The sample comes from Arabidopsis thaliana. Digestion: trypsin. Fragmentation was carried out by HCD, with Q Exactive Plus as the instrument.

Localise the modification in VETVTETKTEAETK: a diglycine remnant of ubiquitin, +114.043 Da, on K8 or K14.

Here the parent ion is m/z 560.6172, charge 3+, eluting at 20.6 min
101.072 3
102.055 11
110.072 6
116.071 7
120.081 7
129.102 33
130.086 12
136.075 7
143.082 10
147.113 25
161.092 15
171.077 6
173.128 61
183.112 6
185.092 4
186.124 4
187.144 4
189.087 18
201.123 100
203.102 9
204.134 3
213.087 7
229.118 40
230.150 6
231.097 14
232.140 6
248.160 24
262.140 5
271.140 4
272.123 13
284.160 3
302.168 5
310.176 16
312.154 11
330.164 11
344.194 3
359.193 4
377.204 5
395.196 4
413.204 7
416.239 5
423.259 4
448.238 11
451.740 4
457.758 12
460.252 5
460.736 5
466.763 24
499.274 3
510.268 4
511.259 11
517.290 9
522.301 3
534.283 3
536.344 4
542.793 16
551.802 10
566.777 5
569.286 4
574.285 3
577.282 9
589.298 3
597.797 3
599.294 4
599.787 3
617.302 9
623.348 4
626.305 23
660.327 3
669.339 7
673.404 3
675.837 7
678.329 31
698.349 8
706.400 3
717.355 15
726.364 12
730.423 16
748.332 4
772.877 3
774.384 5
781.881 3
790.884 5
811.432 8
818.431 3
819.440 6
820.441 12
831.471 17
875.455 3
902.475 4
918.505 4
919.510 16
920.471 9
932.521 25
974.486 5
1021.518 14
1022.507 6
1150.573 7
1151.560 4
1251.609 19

On the basis of y1 at 147.113, y2 at 248.160 and y6 at 678.329, the site that fits is K8, not K14. The position is K8, as in VETVTETK(+114.04)TEAETK.

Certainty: very strong
Assigned peaks: E immonium (102.055), y2-17^2+ (116.071), y1-18 (129.102), y1-17 (130.086), y1 (147.113), a2 (201.123), ET-28 internal (203.102), ET-18 internal (213.087), b2 (229.118), y2-18 (230.150), ET internal (231.097), y2 (248.160), a3 (302.168), b3-18 (312.154), b3 (330.164), TK(+114.04) internal (344.194), y3-18 (359.193), y3 (377.204), y4 (448.238), y7-18^2+ (451.740), y7^2+ (460.736), y8^2+ (511.259), y9-18^2+ (566.777), TETK(+114.04) internal (574.285), y5 (577.282), y10-18^2+ (617.302), y10^2+ (626.305), y6-18 (660.327), y11^2+ (675.837), y6 (678.329), y12-18^2+ (717.355), y12^2+ (726.364), y13-18^2+ (781.881), y13^2+ (790.884), y7 (920.471), y8 (1021.518), y9 (1150.573), y10 (1251.609)
Probably co-isolated: STTTGHLIYK/2 at m/z 560.80, with b2 (189.087), y2 (310.176), y3 (423.259), y4 (536.344), y5 (673.404), b7 (698.349), y6 (730.423), b8 (811.432), y7 (831.471), y8 (932.521)